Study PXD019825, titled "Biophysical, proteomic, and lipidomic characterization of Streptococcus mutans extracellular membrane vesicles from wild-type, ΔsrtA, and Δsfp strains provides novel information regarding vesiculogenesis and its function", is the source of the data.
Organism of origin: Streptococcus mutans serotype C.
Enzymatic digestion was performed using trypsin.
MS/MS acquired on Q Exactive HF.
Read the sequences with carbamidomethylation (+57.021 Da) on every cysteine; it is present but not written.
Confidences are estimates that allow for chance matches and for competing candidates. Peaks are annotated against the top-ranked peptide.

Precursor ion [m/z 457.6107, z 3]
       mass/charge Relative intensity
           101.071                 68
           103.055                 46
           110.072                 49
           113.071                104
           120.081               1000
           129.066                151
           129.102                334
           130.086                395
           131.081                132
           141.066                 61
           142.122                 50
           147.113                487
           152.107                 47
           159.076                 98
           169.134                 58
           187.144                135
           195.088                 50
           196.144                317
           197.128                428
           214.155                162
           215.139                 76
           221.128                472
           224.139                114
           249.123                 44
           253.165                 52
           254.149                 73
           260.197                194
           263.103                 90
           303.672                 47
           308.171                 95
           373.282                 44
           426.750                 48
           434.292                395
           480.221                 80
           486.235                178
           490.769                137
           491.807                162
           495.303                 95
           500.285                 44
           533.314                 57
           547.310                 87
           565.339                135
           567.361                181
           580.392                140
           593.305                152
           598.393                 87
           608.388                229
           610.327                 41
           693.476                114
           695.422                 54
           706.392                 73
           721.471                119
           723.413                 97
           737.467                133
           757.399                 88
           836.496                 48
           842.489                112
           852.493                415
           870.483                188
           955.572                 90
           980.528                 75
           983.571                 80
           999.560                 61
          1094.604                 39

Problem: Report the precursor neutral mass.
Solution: 1369.810 Da, obtained as 3 × (m/z − 1.00728).

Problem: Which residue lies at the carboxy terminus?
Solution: Lysine, symbol K.

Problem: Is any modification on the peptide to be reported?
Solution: No modification to report.

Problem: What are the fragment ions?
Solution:
- immonium F, 120.081
- y1, 147.113
- y1-NH3, 130.086
- y8++, 434.292
- y1-H2O, 129.102
- y2, 260.197
- b7, 870.483
- b4-H2O, 486.235
- y9++, 491.807
- a2, 214.155
- internal AG, 129.066
- b9-H2O++, 490.769
- y10++, 565.339
- y3++, 187.144
- y7-NH3, 737.467
- b2-H2O, 224.139
- a7, 842.489
- internal FD, 263.103
- b10-H2O++, 547.310
- y6, 598.393
- b9-H2O, 980.528
- a1, 101.071
- y3, 373.282
- b10-NH3, 1094.604

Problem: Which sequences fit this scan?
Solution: QIFDLRPAGIIK
Estimated confidence: 99%

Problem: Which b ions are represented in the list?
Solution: b7.

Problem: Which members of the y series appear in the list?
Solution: y1, y2, y3, y6, y8, y9 and y10.